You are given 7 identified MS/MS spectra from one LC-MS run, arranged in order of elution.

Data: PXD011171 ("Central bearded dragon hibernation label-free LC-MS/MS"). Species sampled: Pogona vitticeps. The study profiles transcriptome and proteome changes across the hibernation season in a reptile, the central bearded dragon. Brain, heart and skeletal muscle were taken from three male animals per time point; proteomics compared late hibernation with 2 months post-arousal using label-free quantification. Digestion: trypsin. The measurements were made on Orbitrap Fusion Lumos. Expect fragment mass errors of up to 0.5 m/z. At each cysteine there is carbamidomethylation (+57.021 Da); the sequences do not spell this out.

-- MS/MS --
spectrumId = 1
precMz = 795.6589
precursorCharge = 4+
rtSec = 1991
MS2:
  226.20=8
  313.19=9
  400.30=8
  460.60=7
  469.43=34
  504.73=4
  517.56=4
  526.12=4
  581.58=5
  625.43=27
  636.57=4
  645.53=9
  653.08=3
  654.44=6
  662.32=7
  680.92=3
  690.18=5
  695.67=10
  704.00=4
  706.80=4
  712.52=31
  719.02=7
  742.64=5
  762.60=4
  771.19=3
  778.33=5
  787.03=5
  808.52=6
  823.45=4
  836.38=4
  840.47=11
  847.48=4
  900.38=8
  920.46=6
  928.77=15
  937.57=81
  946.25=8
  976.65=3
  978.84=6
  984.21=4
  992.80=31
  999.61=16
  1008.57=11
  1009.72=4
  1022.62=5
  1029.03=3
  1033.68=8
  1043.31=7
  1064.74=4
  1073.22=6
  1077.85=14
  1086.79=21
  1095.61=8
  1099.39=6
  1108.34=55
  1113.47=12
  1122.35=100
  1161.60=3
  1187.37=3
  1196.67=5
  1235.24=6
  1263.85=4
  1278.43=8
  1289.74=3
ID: LAGQRQPGPGAQQPRQQGQTSAPQSPQPQR
Match confidence: 99%
Molecular formula: C131H215N49O44; Calculated mass: 3178.6093 Da; Mass error: -0.9 ppm; Backbone bonds with an ion: 16 of 29; Stretches of unproven order: L1-A2, G3-Q6, P7-G8, P9-A11, P14-Q17, P26-Q27, P28-R30
Interpreted peaks: 400.30 y_3, 625.43 y_5, 313.19 y_5(2+), 712.52 y_6, 840.47 y_7, 937.57 y_8, 469.43 y_8(2+), 1008.57 y_9, 1095.61 y_10, 1196.67 y_11, 946.25 y_17(2+), 1263.85 y_24(2+), 999.61 y_28(3+), 654.44 b_6, 808.52 b_8, 1033.68 b_11, 581.58 b_12(2+), 1289.74 b_13, 645.53 b_13(2+), 900.38 b_17(2+), 928.77 b_18(2+), 992.80 b_19(2+), 1043.31 b_20(2+), 1086.79 b_21(2+), 1122.35 b_22(2+), 1278.43 b_25(2+), 1077.85 b_21-18(2+), 1113.47 b_22-18(2+) or b_22-17(2+), 1009.72 y_9 isotope

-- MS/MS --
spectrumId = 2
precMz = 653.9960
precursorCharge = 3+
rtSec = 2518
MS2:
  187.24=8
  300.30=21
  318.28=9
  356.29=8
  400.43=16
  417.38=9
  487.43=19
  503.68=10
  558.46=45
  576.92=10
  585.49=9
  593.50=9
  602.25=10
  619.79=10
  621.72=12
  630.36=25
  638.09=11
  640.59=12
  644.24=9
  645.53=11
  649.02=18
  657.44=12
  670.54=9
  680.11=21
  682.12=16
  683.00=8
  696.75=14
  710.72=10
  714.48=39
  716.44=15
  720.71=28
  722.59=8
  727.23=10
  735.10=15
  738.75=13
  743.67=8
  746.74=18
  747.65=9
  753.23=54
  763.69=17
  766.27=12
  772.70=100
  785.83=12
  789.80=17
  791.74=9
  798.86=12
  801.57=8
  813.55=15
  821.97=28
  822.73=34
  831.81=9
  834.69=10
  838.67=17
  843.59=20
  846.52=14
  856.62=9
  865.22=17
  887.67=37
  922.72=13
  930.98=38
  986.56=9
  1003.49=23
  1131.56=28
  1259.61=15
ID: VSMVGQVKQCEGVASPGAR
Match confidence: 99%
Molecular formula: C80H138N26O27S2; Calculated mass: 1958.9666 Da; Mass error: -0.2 ppm; Backbone bonds with an ion: 14 of 18; Stretches of unproven order: G5-Q6, P16-R19
Interpreted peaks: 400.43 y_4, 487.43 y_5, 558.46 y_6, 657.44 y_7, 714.48 y_8, 843.59 y_9, 1003.49 y_10, 1131.56 y_11, 1259.61 y_12, 630.36 y_12(2+), 680.11 y_13(2+), 772.70 y_15(2+), 821.97 y_16(2+), 887.67 y_17(2+), 930.98 y_18(2+), 187.24 b_2, 318.28 b_3, 417.38 b_4, 602.25 b_6, 300.30 b_3-18, 585.49 b_6-17

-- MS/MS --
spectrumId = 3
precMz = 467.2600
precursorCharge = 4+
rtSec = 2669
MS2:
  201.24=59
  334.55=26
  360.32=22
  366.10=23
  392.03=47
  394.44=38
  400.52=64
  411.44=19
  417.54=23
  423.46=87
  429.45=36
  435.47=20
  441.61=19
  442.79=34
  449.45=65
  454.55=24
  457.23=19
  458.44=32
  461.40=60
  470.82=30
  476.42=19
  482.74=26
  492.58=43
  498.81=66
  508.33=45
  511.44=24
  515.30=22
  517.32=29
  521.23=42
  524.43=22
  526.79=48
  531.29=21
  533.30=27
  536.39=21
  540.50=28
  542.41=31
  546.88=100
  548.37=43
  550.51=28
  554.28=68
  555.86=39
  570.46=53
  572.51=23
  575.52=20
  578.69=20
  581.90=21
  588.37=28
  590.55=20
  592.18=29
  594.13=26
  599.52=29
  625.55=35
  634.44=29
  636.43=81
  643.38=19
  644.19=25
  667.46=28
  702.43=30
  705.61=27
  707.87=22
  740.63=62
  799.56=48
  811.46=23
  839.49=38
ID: DLDINRPGSVPNAKTLR
Match confidence: 99%
Molecular formula: C79H136N26O26; Calculated mass: 1865.0119 Da; Mass error: -0.5 ppm; Backbone bonds with an ion: 7 of 16; Stretches of unproven order: D1-L2, D3-I4, N5-R6, P7-V10, K14-R17
Interpreted peaks: 517.32 y_4, 588.37 y_5, 702.43 y_6, 799.56 y_7, 570.46 y_11(2+), 705.61 y_13(2+), 470.82 y_13(3+), 546.88 y_15(3+), 457.23 b_4, 201.24 a_2

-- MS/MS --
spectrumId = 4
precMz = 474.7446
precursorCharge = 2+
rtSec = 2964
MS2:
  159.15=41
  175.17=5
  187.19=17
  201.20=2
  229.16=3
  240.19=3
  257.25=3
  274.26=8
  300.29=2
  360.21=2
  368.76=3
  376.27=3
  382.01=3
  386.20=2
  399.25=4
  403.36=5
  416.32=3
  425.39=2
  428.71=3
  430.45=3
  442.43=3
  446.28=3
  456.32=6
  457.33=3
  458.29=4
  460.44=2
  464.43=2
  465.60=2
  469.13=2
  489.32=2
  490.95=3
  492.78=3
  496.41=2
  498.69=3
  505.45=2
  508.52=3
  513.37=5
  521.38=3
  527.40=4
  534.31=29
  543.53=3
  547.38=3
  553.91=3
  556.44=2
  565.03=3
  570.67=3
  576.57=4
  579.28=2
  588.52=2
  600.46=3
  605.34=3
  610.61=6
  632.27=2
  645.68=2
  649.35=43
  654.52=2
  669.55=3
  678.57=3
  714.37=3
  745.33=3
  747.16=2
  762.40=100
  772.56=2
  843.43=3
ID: SVLDMEVR
Match confidence: 99%
Molecular formula: C39H69N11O14S; Calculated mass: 947.4746 Da; Mass error: +0.0 ppm; Backbone bonds with an ion: 6 of 7; Stretches of unproven order: S1-V2
Interpreted peaks: 175.17 y_1, 274.26 y_2, 403.36 y_3, 534.31 y_4, 649.35 y_5, 762.40 y_6, 187.19 b_2, 300.29 b_3, 257.25 y_2-17, 386.20 y_3-17, 632.27 y_5-17, 159.15 a_2

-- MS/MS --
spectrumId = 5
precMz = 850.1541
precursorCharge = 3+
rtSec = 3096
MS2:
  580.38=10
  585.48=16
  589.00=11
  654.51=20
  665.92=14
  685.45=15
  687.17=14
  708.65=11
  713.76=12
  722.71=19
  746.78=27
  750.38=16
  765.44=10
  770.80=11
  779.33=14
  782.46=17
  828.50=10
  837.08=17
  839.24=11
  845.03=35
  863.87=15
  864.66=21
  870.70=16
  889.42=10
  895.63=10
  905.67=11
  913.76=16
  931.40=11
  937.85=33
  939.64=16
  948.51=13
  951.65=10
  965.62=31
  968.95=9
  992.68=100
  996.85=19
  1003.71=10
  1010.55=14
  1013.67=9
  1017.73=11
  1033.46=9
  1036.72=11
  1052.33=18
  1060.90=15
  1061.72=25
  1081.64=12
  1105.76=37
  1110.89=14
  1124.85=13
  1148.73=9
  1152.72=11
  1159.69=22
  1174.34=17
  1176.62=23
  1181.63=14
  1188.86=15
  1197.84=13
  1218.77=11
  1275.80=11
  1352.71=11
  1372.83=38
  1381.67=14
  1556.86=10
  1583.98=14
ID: QRPKAGQAQPNPGILPIQPALTPR
Match confidence: 90%
Molecular formula: C113H190N36O31; Calculated mass: 2547.4398 Da; Mass error: +0.3 ppm; Backbone bonds with an ion: 10 of 23; Stretches of unproven order: Q1-Q9, P10-N11, A20-R24
Interpreted peaks: 654.51 y_6, 782.46 y_7, 895.63 y_8, 992.68 y_9, 1105.76 y_10, 1218.77 y_11, 1275.80 y_12, 1372.83 y_13, 687.17 y_13(2+), 1583.98 y_15, 965.62 b_9, 1176.62 b_11, 589.00 b_11(2+), 665.92 b_13(2+), 722.71 b_14(2+), 1556.86 b_15, 996.85 b_19(2+), 765.44 y_7-17, 948.51 b_9-17 or b_18(2+)

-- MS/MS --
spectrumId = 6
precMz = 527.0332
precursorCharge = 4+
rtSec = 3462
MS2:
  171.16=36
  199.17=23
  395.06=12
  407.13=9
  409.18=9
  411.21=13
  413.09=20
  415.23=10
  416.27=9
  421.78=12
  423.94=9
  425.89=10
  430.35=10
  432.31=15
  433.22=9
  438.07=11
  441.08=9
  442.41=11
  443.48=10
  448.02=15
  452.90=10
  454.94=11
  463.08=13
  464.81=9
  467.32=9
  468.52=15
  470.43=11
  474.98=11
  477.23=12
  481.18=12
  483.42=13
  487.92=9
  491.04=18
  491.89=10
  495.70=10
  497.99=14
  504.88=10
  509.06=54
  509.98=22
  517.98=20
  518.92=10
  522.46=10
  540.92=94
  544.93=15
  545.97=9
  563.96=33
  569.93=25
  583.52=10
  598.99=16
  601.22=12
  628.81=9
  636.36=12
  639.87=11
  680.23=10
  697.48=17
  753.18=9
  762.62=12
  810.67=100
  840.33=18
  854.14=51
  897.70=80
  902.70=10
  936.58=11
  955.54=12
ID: VVLSSPEDLTKDFEELKR
Match confidence: 99%
Molecular formula: C93H153N23O32; Calculated mass: 2104.1052 Da; Mass error: -0.7 ppm; Backbone bonds with an ion: 7 of 17; Stretches of unproven order: P6-E7, L9-K11, D12-R18
Interpreted peaks: 936.58 y_7, 639.87 y_10(2+), 697.48 y_11(2+), 810.67 y_13(2+), 540.92 y_13(3+), 854.14 y_14(2+), 897.70 y_15(2+), 199.17 b_2, 171.16 a_2, 583.52 y_9(2+) or b_6

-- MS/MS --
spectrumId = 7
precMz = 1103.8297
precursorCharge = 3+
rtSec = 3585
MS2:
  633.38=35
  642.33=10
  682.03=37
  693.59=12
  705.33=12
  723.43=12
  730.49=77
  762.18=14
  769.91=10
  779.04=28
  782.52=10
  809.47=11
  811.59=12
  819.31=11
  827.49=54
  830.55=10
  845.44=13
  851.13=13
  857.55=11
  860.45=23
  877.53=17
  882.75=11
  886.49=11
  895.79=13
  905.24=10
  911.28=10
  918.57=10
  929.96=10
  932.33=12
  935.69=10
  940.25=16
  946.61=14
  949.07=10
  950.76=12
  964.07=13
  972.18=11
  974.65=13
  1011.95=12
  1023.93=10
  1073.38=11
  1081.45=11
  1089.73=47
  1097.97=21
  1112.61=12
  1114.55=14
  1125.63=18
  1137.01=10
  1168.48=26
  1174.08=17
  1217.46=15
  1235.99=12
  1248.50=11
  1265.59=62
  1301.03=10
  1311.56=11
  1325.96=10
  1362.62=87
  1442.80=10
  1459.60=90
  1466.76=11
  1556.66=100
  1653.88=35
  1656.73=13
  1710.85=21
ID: GALNMGDAFSPAPAGNQGPPPPPPMMGMNMNSR
Match confidence: 90%
Molecular formula: C139H217N41O43S5; Calculated mass: 3308.4657 Da; Mass error: +0.5 ppm; Backbone bonds with an ion: 11 of 32; Stretches of unproven order: G1-F9, S10-A12, P13-Q17, P24-M25, G27-R33
Interpreted peaks: 809.47 y_7, 940.25 y_8, 1168.48 y_10, 1265.59 y_11, 633.38 y_11(2+), 1362.62 y_12, 682.03 y_12(2+), 1459.60 y_13, 1556.66 y_14, 779.04 y_14(2+), 1653.88 y_15, 827.49 y_15(2+), 1710.85 y_16, 1089.73 y_21(2+), 1217.46 y_24(2+), 1656.73 b_18, 974.65 b_21(2+), 1248.50 y_11-17, 642.33 b_7-17, 860.45 b_9-17, 1114.55 b_12-18, 730.49 b_8 or y_13(2+), 877.53 b_9 or b_19(2+), 1097.97 precursor-18(3+)